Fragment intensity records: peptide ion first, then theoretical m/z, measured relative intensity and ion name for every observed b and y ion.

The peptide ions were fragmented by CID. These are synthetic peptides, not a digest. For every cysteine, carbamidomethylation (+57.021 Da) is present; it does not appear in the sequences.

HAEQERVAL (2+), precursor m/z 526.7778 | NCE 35
203.139 ... 2.0 = y2 / 209.103 ... 55.0 = b2 / 302.207 ... 3.0 = y3 / 338.146 ... 6.0 = b3 / 376.178 ... 23.0 = b6++
425.712 ... 33.0 = b7++ / 458.309 ... 13.0 = y4 / 461.230 ... 96.0 = b8++ / 466.204 ... 5.0 = b4 / 587.351 ... 10.0 = y5
595.247 ... 8.0 = b5 / 715.410 ... 30.0 = y6 / 751.348 ... 3.0 = b6 / 844.452 ... 100.0 = y7 / 850.417 ... 2.0 = b7
915.489 ... 55.0 = y8 / 921.454 ... 2.0 = b8

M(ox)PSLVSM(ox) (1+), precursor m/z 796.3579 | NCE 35
245.095 ... 4.0 = b2 / 253.085 ... 14.0 = y2 / 332.127 ... 3.0 = b3 / 352.154 ... 6.0 = y3 / 445.212 ... 19.0 = b4
465.238 ... 7.0 = y4 / 544.280 ... 100.0 = b5 / 552.270 ... 9.0 = y5 / 631.312 ... 29.0 = b6 / 649.323 ... 3.0 = y6

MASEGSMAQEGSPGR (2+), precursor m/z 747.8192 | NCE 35
232.140 ... 1.0 = y2 / 290.117 ... 2.0 = b3 / 329.193 ... 100.0 = y3 / 401.196 ... 7.0 = y8++ / 416.225 ... 31.0 = y4
419.159 ... 7.0 = b4 / 473.247 ... 60.0 = y5 / 476.181 ... 3.0 = b5 / 510.232 ... 1.0 = y10++ / 538.743 ... 2.0 = y11++
563.213 ... 6.0 = b6 / 602.289 ... 52.0 = y6 / 603.264 ... 16.0 = y12++ / 646.780 ... 52.0 = y13++ / 682.299 ... 5.0 = y14++
694.253 ... 15.0 = b7 / 730.348 ... 65.0 = y7 / 765.291 ... 10.0 = b8 / 801.385 ... 75.0 = y8 / 893.349 ... 18.0 = b9
932.425 ... 31.0 = y9 / 1019.457 ... 22.0 = y10 / 1022.392 ... 30.0 = b10 / 1076.479 ... 47.0 = y11 / 1079.413 ... 23.0 = b11
1166.445 ... 76.0 = b12 / 1205.521 ... 9.0 = y12 / 1263.498 ... 1.0 = b13 / 1292.554 ... 9.0 = y13 / 1320.520 ... 4.0 = b14
1363.591 ... 1.0 = y14

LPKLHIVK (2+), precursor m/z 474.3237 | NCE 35
147.113 ... 3.0 = y1 / 211.144 ... 5.0 = b2 / 226.665 ... 1.0 = b4++ / 246.181 ... 7.0 = y2 / 339.239 ... 4.0 = b3
351.737 ... 2.0 = b6++ / 359.265 ... 4.0 = y3 / 369.255 ... 40.0 = y6++ / 401.271 ... 9.0 = b7++ / 417.782 ... 100.0 = y7++
452.323 ... 7.0 = b4 / 496.324 ... 8.0 = y4 / 589.382 ... 4.0 = b5 / 609.408 ... 16.0 = y5 / 702.466 ... 13.0 = b6
737.503 ... 16.0 = y6 / 801.535 ... 17.0 = b7 / 834.556 ... 7.0 = y7

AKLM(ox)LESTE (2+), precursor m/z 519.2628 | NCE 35
148.060 ... 7.8 = y1 / 200.139 ... 15.7 = b2 / 230.633 ... 13.7 = b4++ / 249.108 ... 27.4 = y2 / 287.175 ... 2.0 = b5++
313.223 ... 7.8 = b3 / 336.140 ... 45.1 = y3 / 395.212 ... 3.9 = b7++ / 445.736 ... 11.8 = b8++ / 460.259 ... 60.8 = b4
465.183 ... 47.1 = y4 / 483.744 ... 19.6 = y8++ / 573.343 ... 49.0 = b5 / 578.267 ... 54.9 = y5 / 702.385 ... 100.0 = b6
725.302 ... 11.8 = y6 / 789.417 ... 29.4 = b7 / 838.386 ... 35.3 = y7 / 890.465 ... 58.8 = b8

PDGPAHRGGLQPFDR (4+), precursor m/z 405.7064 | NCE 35
175.119 ... 2.0 = y1 / 267.637 ... 17.0 = y4++ / 290.146 ... 3.0 = y2 / 320.167 ... 2.0 = b10+++ / 362.853 ... 100.0 = b11+++
437.214 ... 5.0 = y3 / 438.198 ... 2.0 = b5 / 469.913 ... 1.0 = y13+++ / 479.746 ... 8.0 = b10++ / 508.255 ... 2.0 = y14+++
534.267 ... 39.0 = y4 / 543.776 ... 16.0 = b11++

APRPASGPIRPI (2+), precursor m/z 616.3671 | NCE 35
229.155 ... 9.0 = y2 / 290.664 ... 4.5 = b6++ / 325.198 ... 15.7 = b3 / 367.701 ... 4.5 = b8++ / 385.256 ... 2.2 = y3
424.243 ... 2.2 = b9++ / 454.272 ... 2.2 = y9++ / 493.288 ... 10.1 = b5 / 502.293 ... 100.0 = b10++ / 532.322 ... 16.9 = y10++
550.820 ... 5.6 = b11++ / 580.320 ... 4.5 = b6 / 580.849 ... 4.5 = y11++ / 595.393 ... 4.5 = y5 / 637.342 ... 7.9 = b7
652.414 ... 5.6 = y6 / 739.446 ... 5.6 = y7 / 810.483 ... 2.2 = y8 / 847.478 ... 14.6 = b9 / 907.536 ... 73.0 = y9